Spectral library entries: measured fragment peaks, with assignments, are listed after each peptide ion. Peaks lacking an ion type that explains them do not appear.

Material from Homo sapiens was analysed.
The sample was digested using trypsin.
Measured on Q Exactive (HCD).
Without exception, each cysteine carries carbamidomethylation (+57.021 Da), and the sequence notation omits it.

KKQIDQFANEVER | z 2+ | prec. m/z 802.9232
101.108(64) a1|175.119(257) y1|214.155(57) QI-CO internal|239.187(44) b2-H2O|240.170(70) b2-NH3
242.150(42) QI internal|257.197(294) b2|304.161(78) y2|357.177(52) QID internal|367.245(144) b3-H2O
368.228(71) b3-NH3|370.245(53) KQI internal|385.256(188) b3|403.230(123) y3|470.345(70) a4
480.328(58) b4-H2O|481.310(47) b4-NH3|485.270(49) KQID internal|498.339(156) b4|532.272(61) y4
613.367(281) b5|646.315(155) y5|665.822(104) y11-H2O(2+)|674.826(35) y11(2+)|717.351(291) y6
730.364(67) y12-NH3(2+)|738.874(623) y12(2+)|741.424(71) b6|793.916(129) parent-H2O(2+)|794.410(510) parent-NH3(2+)
864.420(372) y7|888.495(62) b7|959.526(45) b8|974.469(35) y8-H2O|975.450(128) y8-NH3
992.478(738) y8|1073.576(38) b9|1090.483(35) y9-NH3|1107.505(953) y9|1202.612(56) b10
1220.589(797) y10|1301.681(34) b11|1330.638(113) y11-H2O|1331.625(247) y11-NH3|1348.648(999) y11
1430.727(90) b12|1476.742(134) y12
Confidence in the match: 99%

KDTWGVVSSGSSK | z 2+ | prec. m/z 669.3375
101.108(89) a1|129.102(805) y1-H2O|130.086(92) y1-NH3|147.113(170) y1|159.092(62) Imm-W
216.134(52) a2|226.118(207) b2-H2O|227.103(90) b2-NH3|234.145(190) y2|244.129(342) b2
260.139(50) TW-CO internal|288.134(69) TW internal|321.176(87) y3|327.166(66) b3-H2O|328.150(50) b3-NH3
345.176(148) b3|378.197(143) y4|444.222(34) TWGV internal|460.181(57) DTWG internal|465.229(205) y5
503.261(108) a4|513.244(50) b4-H2O|531.255(103) b4|534.250(56) y6-H2O|552.261(536) y6
588.276(39) b5|633.318(60) y7-H2O|651.329(659) y7|659.351(83) a6|660.331(293) parent-H2O(2+)
687.345(162) b6|750.397(197) y8|786.413(119) b7|789.406(64) y9-H2O|807.419(999) y9
873.444(55) b8|975.482(34) y10-H2O|993.498(463) y10|1076.537(86) y11-H2O|1086.513(43) b11-H2O
1094.545(480) y11|1104.530(70) b11|1173.550(46) b12-H2O|1191.563(121) b12|1209.573(501) y12
Confidence in the match: 99%

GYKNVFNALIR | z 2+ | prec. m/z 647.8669
120.081(78) Imm-F|136.076(256) Imm-Y|175.119(180) y1|193.097(227) a2|221.092(30) b2
243.145(26) KN internal|288.203(34) y2|292.165(40) YK internal|331.176(35) b3-H2O|349.187(34) b3
401.287(28) y3|445.219(37) b4-H2O|446.204(67) b4-NH3|463.229(116) b4|472.324(53) y4
529.310(47) y9-NH3(2+)|534.305(25) a5|537.824(184) y9(2+)|562.299(72) b5|586.366(155) y5
639.353(124) parent-NH3(2+)|733.434(649) y6|832.502(480) y7|929.518(70) y8-NH3|946.545(999) y8
1057.615(25) y9-NH3|1074.641(129) y9
Confidence in the match: 99%

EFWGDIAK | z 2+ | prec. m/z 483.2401
102.055(49) a1|120.081(417) Imm-F|129.102(144) y1-H2O|130.086(109) y1-NH3|147.113(211) y1
159.091(999) Imm-W|200.139(48) y2-H2O|201.123(69) y2-NH3|218.150(265) y2|249.123(395) a2
259.108(63) b2-H2O|277.118(29) b2|286.139(137) GDI internal|331.233(178) y3|336.670(300) y6-NH3(2+)
357.176(81) GDIA internal|359.135(210) WGD internal|445.186(51) b3-H2O|446.260(68) y4|472.217(29) WGDI internal
503.281(734) y5|689.360(499) y6|836.430(23) y7
Confidence in the match: 99%